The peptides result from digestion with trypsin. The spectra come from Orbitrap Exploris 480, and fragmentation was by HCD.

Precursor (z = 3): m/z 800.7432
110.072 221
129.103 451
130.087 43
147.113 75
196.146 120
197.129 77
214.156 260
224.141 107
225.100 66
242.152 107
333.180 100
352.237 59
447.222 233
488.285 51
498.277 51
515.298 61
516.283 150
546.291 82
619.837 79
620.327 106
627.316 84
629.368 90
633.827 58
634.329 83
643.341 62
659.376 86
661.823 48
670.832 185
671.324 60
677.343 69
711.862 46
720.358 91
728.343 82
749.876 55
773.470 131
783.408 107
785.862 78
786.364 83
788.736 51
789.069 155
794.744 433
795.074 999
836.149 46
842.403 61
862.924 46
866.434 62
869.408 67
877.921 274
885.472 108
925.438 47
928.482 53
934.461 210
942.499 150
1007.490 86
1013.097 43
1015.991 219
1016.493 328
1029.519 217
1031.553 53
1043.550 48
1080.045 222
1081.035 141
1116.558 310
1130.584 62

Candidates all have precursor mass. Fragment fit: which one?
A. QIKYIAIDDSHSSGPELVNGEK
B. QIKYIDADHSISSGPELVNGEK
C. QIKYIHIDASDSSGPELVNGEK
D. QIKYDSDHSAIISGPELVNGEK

Answer: A (QIKYIAIDDSHSSGPELVNGEK). The counts of b and y ions that match are 19 for A, 14 for B, 14 for C and 12 for D.

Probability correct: 99%
Explained peaks:
147.113	y1 +K
333.180	y3 +GE
447.222	y4 +N
546.291	y5 +V
659.376	y6 +L
885.472	y8 +PE
942.499	y9 +G
1029.519	y10 +S
1116.558	y11 +S
627.316	y12^2 +H
670.832	y13^2 +S
728.343	y14^2 +D
785.862	y15^2 +D
842.403	y16^2 +I
877.921	y17^2 +A
934.461	y18^2 +I
1015.991	y19^2 +Y
1080.045	y20^2 +K
720.358	y20^3
242.152	b2 +QI
129.103	y1-H2O
130.087	y1-NH3
661.823	y13-H2O^2
869.408	y17-NH3^2
1007.490	y19-NH3^2
224.141	b2-H2O
352.237	b3-H2O
515.298	b4-H2O
516.283	b4-NH3
629.368	b5-NH3
1043.550	b9-NH3
1130.584	b10-NH3
633.827	b11-H2O^2
634.329	b11-NH3^2
677.343	b12-H2O^2
749.876	b14-NH3^2
862.924	b16-NH3^2
214.156	a2
794.744	precursor-H2O^3
795.074	precursor-NH3^3
225.100	internal SH
110.072	imm(H)
786.364	y15^2 isotope
1016.493	y19^2 isotope